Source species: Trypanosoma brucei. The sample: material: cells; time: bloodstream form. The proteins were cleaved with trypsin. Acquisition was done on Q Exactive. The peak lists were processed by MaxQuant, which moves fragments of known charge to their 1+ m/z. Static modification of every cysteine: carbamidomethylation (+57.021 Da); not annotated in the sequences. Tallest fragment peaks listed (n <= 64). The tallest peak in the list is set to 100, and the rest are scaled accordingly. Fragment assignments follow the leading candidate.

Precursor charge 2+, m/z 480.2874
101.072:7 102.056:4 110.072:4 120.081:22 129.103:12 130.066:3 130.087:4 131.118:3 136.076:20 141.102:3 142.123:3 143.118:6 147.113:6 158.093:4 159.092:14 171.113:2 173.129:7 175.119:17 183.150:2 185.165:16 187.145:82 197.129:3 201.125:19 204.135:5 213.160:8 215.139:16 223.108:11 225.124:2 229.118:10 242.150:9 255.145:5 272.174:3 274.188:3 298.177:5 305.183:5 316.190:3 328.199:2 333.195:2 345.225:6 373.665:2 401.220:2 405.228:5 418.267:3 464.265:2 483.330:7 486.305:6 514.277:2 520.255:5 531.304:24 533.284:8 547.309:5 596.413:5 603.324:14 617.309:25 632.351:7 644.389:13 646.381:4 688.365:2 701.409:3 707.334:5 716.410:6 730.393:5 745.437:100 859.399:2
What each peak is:
- y1 +R, 175.119
- y2 +V, 274.188
- y3 +A, 345.225
- y4 +W, 531.304
- y5 +L, 644.389
- y6 +T, 745.437
- b2 +TI, 215.139
- b3 +T, 316.190
- y1-NH3, 158.093
- y3-NH3, 328.199
- y4-NH3, 514.277
- b2-H2O, 197.129
- b3-H2O, 298.177
- a2, 187.145
- internal AV-CO, 143.118
- internal AV, 171.113
- internal TLW, 401.220
- imm W, 159.092
Sequence: TITLWAVR [confident, 99%]
Modified residues: none
Formula: C45H74N12O11
Calculated monoisotopic mass: 958.5600 Da
Error: +0.3 ppm
Backbone bonds with an ion: 6 of 7
Protein match: Signal recognition particle subunit SRP72 (Tb10.61.0850, Q387W1)
Taxon: Trypanosoma brucei
Neutral mass: 958.560 Da
Residues the ladder does not order: T1-I2